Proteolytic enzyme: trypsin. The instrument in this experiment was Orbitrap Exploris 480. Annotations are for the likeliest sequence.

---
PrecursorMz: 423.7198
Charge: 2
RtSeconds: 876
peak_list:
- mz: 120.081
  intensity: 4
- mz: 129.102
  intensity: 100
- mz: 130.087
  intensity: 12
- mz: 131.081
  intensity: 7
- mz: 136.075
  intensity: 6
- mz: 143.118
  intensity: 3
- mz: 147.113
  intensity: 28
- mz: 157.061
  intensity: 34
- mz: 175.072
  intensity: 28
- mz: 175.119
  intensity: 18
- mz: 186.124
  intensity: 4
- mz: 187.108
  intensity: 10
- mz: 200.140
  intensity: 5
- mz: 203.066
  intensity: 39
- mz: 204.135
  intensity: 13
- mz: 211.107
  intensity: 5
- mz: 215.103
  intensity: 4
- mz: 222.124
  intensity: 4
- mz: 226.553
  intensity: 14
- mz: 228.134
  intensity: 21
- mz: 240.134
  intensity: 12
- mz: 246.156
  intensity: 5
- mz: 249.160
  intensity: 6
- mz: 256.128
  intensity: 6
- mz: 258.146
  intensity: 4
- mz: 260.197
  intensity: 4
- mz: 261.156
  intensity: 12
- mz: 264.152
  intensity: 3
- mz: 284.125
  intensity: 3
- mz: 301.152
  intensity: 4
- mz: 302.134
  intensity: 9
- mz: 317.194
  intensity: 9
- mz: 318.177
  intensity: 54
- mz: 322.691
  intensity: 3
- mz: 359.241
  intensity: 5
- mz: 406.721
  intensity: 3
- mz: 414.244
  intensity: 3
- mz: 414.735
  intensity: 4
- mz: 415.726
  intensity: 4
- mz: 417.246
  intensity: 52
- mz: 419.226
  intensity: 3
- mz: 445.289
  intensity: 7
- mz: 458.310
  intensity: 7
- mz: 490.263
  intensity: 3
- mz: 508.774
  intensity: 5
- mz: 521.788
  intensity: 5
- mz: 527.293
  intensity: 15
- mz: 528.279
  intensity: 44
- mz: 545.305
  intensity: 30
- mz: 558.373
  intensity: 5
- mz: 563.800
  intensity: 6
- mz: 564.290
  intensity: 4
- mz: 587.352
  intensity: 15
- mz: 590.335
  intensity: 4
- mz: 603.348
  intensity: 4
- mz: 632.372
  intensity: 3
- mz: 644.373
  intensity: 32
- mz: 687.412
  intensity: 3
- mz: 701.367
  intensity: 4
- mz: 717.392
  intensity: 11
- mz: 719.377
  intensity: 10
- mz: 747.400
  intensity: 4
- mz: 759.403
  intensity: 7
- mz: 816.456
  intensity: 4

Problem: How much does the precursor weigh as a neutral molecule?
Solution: In daltons, 845.425, from (m/z − 1.00728) × 2.

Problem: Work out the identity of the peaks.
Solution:
m/z 129.102: y1-H2O
m/z 130.087: y1-NH3
m/z 147.113: y1
m/z 175.072: a2
m/z 186.124: y2-H2O
m/z 187.108: y2-NH3
m/z 200.140: int VQ-CO
m/z 203.066: b2
m/z 204.135: y2
m/z 215.103: int DV
m/z 228.134: int VQ
m/z 261.156: y3
m/z 284.125: b3-H2O
m/z 301.152: y4-NH3
m/z 302.134: b3
m/z 318.177: y4
m/z 322.691: y7^2
m/z 417.246: y5
m/z 528.279: y6-NH3
m/z 545.305: y6
m/z 644.373: y7
m/z 759.403: y8

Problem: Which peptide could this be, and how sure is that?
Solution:
1. SDVQVGGGK	near certain, 99%

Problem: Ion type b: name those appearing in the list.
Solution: b2 and b3.

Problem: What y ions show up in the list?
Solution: y1, y2, y3, y4, y5, y6, y7 and y8.